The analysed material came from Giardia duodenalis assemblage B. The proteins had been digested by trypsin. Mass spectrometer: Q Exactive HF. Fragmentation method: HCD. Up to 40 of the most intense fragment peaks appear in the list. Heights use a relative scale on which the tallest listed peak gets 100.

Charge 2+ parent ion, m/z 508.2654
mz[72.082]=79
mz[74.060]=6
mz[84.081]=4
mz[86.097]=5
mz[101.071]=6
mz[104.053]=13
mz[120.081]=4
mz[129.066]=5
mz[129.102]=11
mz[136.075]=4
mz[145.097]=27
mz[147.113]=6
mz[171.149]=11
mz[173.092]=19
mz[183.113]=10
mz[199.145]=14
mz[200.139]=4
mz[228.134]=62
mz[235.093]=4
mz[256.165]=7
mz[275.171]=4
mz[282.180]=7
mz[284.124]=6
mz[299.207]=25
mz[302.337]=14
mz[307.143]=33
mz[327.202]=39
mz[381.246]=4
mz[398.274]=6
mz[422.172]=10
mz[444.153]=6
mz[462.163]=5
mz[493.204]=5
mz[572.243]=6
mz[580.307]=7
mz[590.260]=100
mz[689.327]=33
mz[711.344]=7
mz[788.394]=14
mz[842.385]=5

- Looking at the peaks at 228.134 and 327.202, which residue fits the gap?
  The residue matching the gap of 99.068 is valine (V), residue mass 99.068.

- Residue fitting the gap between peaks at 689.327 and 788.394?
  The interval measures 99.067 and matches valine (V), residue mass 99.068.

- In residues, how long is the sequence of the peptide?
  10 residues in total.

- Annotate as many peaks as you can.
  147.113 is y1 | 307.143 is y2 | 422.172 is y3 | 493.204 is y4 | 590.260 is y5 | 689.327 is y6 | 788.394 is y7 | 129.066 is b2 | 228.134 is b3 | 327.202 is b4 | 129.102 is y1-18 | 101.071 is a2 | 200.139 is a3 | 299.207 is a4 | 171.149 is VV-28 internal | 199.145 is VV internal | 256.165 is GVV internal | 284.124 is PAD internal | 444.153 is PADC[Carbamidomethyl] internal | 72.082 is imm. V | 84.081 is imm. K-17

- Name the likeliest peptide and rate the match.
  * AGVVVPADC[Carbamidomethyl]K (99%)

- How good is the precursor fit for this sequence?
  A theoretical m/z of 508.2657 puts the error at -0.6 ppm.

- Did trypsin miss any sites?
  The peptide contains none.

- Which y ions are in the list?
  y1, y2, y3, y4, y5, y6 and y7.